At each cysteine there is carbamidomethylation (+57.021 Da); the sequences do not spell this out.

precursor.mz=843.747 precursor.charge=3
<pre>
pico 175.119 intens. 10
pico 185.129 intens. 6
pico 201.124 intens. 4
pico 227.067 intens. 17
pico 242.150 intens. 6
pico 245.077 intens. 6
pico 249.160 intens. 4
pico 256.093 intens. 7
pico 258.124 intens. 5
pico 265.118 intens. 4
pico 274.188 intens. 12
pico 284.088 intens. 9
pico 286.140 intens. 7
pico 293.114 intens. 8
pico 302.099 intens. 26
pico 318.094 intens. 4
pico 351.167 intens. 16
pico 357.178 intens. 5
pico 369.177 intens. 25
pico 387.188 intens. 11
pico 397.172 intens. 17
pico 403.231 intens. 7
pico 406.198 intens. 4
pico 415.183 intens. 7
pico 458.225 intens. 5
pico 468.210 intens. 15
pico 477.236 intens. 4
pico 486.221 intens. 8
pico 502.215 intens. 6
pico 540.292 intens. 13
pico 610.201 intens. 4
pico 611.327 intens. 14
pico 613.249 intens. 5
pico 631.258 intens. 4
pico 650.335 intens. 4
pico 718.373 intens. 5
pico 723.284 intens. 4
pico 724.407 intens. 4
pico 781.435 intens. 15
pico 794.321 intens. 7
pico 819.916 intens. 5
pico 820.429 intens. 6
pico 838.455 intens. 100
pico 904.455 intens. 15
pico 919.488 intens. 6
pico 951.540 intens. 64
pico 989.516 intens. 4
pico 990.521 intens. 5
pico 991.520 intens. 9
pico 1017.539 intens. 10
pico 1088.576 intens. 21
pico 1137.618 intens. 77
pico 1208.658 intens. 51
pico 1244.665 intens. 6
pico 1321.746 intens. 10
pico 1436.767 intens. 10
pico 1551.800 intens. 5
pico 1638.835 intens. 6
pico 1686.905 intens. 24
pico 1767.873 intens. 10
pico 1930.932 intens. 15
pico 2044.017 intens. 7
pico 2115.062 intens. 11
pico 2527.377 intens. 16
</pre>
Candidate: EDGIALYESDDLAWLGGLAHEVR (very high)
Modified residues: none; Calculated mass: 2528.2183 Da; Bonds covered: 21 of 22; Measured neutral mass: 2528.219 Da
Explained peaks:
  838.455 y8
  1137.618 y10
  951.540 y9
  1208.658 y11
  302.099 b3
  397.172 b4-H2O
  227.067 b2-H2O
  468.210 b5-H2O
  781.435 y7
  1930.932 y17
  611.327 y5
  540.292 y4
  274.188 y2
  2115.062 y19
  387.188 a4
  1321.746 y12
  1436.767 y13
  175.119 y1
  1767.873 y16
  284.088 b3-H2O
  486.221 b5
  293.114 internal YE
  286.140 internal DGI
  415.183 b4
  2044.017 y18
  403.231 y3
  242.150 internal GIA
  1638.835 y15
  245.077 b2
  185.129 internal IA
  458.225 a5
  1551.800 y14
  258.124 internal AW
  357.178 internal DGIA
  819.916 y15^2
  265.118 internal YE-CO
  318.094 internal SDD
  406.198 internal LYE
  724.407 y6
  477.236 internal ALYE

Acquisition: The sample comes from Streptomyces rimosus subsp. rimosus. Sample conditions: material: cells. The enzyme used for digestion was trypsin. Tandem mass spectra were obtained on Q Exactive HF. These are deconvoluted peaks, so an ion of higher charge, the precursor included, can appear at its 1+ m/z.